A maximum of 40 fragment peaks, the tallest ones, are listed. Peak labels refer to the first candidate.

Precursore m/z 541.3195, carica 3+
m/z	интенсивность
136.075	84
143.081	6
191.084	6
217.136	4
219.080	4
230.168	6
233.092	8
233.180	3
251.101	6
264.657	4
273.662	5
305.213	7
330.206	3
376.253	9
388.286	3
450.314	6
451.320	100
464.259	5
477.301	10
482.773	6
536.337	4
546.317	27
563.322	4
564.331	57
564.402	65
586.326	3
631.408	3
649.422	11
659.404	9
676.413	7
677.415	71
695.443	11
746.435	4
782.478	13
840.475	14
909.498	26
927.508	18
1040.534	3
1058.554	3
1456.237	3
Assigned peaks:
mz,ion
451.320,y1
564.402,y2
695.443,y3
782.478,y4
376.253,b1
477.301,b2
564.331,b3
677.415,b4
840.475,b5
927.508,b6
1058.554,b7
546.317,b3-H2O
659.404,b4-H2O
909.498,b6-H2O
1040.534,b7-H2O
536.337,a3
649.422,a4
191.084,int. SM-CO
219.080,int. SM
233.092,int. YS-H2O
251.101,int. YS
136.075,Imm-Y
305.213,tag ion
Proposed peptides:
#1 [+304.2071]-ATSLYSMIK[+304.2071]: 0.99
Modifications: a TMTpro tag on the N-terminus and a TMTpro tag on K9
Formula: C61[13C]14H126N12[15N]4O20S
Monoisotopic mass: 1620.9406 Da
Matched intensity: 89%
Bond coverage: 8 of 8
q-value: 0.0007
Protein: Annexin A5 (ANXA5, P08758)
Taxon: Homo sapiens
Neutral mass: 1620.937 Da
Cleavage: one end was not made by the enzyme

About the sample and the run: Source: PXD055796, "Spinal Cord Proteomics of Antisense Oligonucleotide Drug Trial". Sample source (organism): Homo sapiens. Experimental condition: run type: fraction series; material: spinal cord tissue; extract: high-pH reversed-phase peptide fraction; fraction: 28. The digestion used trypsin. Note that the data were acquired on Orbitrap Astral with HCD fragmentation.